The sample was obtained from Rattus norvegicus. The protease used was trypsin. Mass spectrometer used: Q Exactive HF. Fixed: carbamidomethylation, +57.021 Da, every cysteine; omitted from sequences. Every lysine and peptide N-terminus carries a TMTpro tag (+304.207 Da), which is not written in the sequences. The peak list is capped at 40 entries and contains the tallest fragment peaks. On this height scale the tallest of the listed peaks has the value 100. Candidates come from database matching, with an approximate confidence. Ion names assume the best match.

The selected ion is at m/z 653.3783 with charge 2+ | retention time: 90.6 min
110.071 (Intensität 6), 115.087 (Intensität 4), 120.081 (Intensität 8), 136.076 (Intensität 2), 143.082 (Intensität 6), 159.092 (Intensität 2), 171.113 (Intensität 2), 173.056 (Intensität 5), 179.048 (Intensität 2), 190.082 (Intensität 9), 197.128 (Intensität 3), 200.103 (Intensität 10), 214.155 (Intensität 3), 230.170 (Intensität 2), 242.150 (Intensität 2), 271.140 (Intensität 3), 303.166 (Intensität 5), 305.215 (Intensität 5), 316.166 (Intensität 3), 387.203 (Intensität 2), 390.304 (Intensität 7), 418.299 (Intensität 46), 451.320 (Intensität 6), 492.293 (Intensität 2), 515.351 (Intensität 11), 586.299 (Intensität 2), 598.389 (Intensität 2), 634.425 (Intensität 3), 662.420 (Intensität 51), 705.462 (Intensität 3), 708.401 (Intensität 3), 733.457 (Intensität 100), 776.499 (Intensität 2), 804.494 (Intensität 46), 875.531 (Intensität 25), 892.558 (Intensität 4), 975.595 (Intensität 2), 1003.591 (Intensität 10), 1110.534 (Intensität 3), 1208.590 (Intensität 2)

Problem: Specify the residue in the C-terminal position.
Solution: Asparagine, N.

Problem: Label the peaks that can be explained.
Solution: y2 +GN at 190.082; y3 +I at 303.166; b1 +L at 418.299; b2 +P at 515.351; b3 +F at 662.420; b4 +A at 733.457; b5 +A at 804.494; b6 +A at 875.531; b7 +Q at 1003.591; y2-NH3 at 173.056; a1 at 390.304; a3 at 634.425; a4 at 705.462; a5 at 776.499; a7 at 975.595; internal-AA-CO at 115.087; internal-AA at 143.082; internal-IG at 171.113; internal-AQ at 200.103; internal-QI-CO at 214.155; internal-QI at 242.150; internal-AAQ at 271.140; internal-PFA at 316.166; internal-PFAA at 387.203; internal-PFAAAQ at 586.299; immonium F at 120.081; whole tag at 305.215

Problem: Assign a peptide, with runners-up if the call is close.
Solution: LPFAAAQIGN (near certain)